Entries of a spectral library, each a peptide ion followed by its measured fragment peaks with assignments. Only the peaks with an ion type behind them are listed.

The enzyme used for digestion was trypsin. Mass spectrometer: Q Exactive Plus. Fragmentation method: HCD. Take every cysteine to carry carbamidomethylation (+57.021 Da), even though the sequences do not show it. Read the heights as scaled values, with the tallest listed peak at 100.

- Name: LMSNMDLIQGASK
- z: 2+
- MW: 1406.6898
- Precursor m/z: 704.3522
mz Relative Annotation
217.135 100 a2
129.101 88 y1-H2O
1163.564 49 y11
147.112 45 y1
831.453 42 y8
362.201 36 y4
490.258 32 y5
130.085 31 y1-NH3
245.130 30 b2
603.342 29 y6
473.233 25 y5-NH3
962.494 22 y9
234.143 21 y2
716.430 19 y7
101.071 17 imm(Q)
104.052 16 imm(M)
1076.533 15 y10
472.250 13 y5-H2O
333.121 12 int. MSN
448.145 8 int. SNMD
1146.529 8 y11-NH3
332.160 7 b3
Estimated confidence: secure, 99%

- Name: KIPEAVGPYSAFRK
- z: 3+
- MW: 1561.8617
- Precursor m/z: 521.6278
mz Relative Annotation
129.102 100 y1-H2O
136.075 30 imm(Y)
925.483 30 y8
298.138 26 int. PEA
147.112 25 y1
120.080 24 imm(F)
608.348 19 y5
130.086 17 y1-NH3
661.345 16 y12^2+
868.461 15 y7
771.409 11 y6
397.206 10 int. PEAV
1095.585 9 y10
1024.554 8 y9
463.246 8 y8^2+
242.184 7 b2
695.405 7 b7
454.228 6 int. PEAVG
441.233 6 y12^3+
434.736 5 y7^2+
548.299 4 y10^2+
1224.630 4 y11
450.280 4 y3
261.157 3 b5-H2O^2+
228.133 3 int. AVG
Estimated confidence: secure, 99%

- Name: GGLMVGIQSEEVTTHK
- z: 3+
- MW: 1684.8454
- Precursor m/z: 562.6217
mz Relative Annotation
129.102 100 y1-H2O
147.112 59 y1
228.133 55 b3
930.447 53 y8
130.086 44 y1-NH3
284.162 26 y5-H2O^2+
302.171 26 int. VTT
521.245 22 y9-NH3^2+
1058.508 22 y9
486.266 20 y4
1041.474 18 y9-NH3
843.416 17 y7
520.750 17 y9-H2O^2+
200.138 16 a3
714.378 15 y6
664.336 13 y12^2+
585.339 13 y5
385.218 13 y3
299.170 13 int. GIQ
288.137 12 int. MVG
1228.609 11 y11
614.804 10 y11^2+
1040.496 10 y9-H2O
696.374 9 y6-H2O
359.174 9 b4
912.443 9 y8-H2O
529.760 8 y9^2+
Estimated confidence: secure, 99%

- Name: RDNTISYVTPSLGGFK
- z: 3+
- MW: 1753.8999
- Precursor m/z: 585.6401
mz Relative Annotation
136.075 100 imm(Y)
705.390 78 y7
129.102 67 y1-H2O
850.400 51 b7
669.327 41 b6-H2O
806.437 37 y8
147.112 35 y1
687.337 34 b6
487.222 28 b4
822.405 26 a7
201.122 23 int. IS
608.337 21 y6
130.086 21 y1-NH3
408.223 18 y4
353.198 17 y7^2+
921.476 16 a8
173.127 15 int. IS-CO
600.304 14 b5
949.470 14 b8
521.308 13 y5
143.117 12 int. LG-CO
905.506 12 y9
187.143 11 int. TI-CO
215.138 10 int. TI
335.168 10 b6-H2O^2+
171.112 10 int. LG
572.311 9 a5
223.106 8 int. SY-CO
183.112 7 int. IS-H2O
185.091 7 int. PS
197.128 7 int. TI-H2O
251.100 7 int. SY
228.132 7 int. LGG
351.200 6 y3
1155.599 6 y11
199.107 6 int. TP
157.096 6 int. PS-CO
459.228 6 a4
344.173 6 b6^2+
469.211 5 b4-H2O
294.180 5 y2
205.096 5 int. GF
1050.524 4 b9
Estimated confidence: secure, 99%

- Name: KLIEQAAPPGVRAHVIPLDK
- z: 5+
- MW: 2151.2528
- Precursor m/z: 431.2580
mz Relative Annotation
538.821 100 precursor^4+
651.385 86 y12^2+
466.943 75 y13^3+
472.274 71 y4
262.139 41 y2
434.592 30 y12^3+
326.169 26 int. PLD
355.269 21 b3
612.371 20 b5
484.315 19 b4
683.405 17 b6
594.344 15 y11-NH3^2+
700.410 13 y13^2+ M+1
699.913 13 y13^2+
618.341 12 int. PGVRAH
602.861 11 y11^2+
337.258 10 b3-H2O
242.185 10 b2
466.303 10 b4-H2O
585.361 9 y5
358.200 8 y3-NH3
306.687 8 b5^2+
244.127 8 y2-H2O
375.222 6 y3
Estimated confidence: secure, 99%

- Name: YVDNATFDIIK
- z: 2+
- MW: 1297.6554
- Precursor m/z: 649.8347
mz Relative Annotation
136.075 100 imm(Y)
129.102 60 y1-H2O
235.142 51 a2
120.080 40 imm(F)
147.112 34 y1
130.086 19 y1-NH3
1036.524 15 y9
260.195 9 y2
263.138 8 b2
807.462 5 y7
635.378 5 y5
736.430 5 y6
921.504 4 y8
488.310 4 y4
1019.503 3 y9-NH3
301.112 3 int. DNA
373.279 3 y3
Estimated confidence: secure, 99%